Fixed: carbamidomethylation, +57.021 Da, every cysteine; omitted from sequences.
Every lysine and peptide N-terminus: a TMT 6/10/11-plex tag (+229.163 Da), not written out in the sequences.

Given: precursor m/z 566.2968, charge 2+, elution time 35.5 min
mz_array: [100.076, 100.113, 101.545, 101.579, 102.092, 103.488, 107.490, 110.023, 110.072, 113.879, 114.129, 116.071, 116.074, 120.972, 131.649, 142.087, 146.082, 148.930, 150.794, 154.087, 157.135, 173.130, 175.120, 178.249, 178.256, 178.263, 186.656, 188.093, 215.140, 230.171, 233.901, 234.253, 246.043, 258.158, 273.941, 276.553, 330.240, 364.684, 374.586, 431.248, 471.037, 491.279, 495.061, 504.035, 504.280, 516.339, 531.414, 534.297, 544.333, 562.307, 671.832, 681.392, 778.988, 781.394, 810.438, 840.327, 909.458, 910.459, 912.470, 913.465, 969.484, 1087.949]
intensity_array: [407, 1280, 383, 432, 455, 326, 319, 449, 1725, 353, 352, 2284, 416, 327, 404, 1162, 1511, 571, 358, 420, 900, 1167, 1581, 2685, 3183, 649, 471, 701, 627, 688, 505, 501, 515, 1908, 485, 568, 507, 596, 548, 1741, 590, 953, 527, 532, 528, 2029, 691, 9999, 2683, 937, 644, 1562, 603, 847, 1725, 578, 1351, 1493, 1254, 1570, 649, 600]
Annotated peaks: 175.12: y(1), 431.25: b(3), 544.33: b(4), 681.39: b(5), 810.44: b(6), 258.16: y(2)-64, 516.34: a(4), 534.30: p-64(2+), 110.07: immonium H, 230.17: cleaved tag
Call: GSGIHEM[+15.9949]R
Assignment confidence: 0.98
Alternative assignments: none close
Theoretical neutral mass: 1130.5705 Da
Intensity explained: 38%
Backbone bonds with an ion: 5 of 7
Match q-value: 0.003
Source protein: Radical SAM domain protein (Dhaf_1782, B8FQD8)
Taxon: Desulfitobacterium hafniense
Order not fixed by the main ion series: G1-G3

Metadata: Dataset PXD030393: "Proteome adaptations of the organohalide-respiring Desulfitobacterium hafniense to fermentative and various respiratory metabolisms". Taxon: Desulfitobacterium hafniense DCB-2. Digestion protease: trypsin. Spectra from Orbitrap Fusion Lumos, fragmentation method HCD.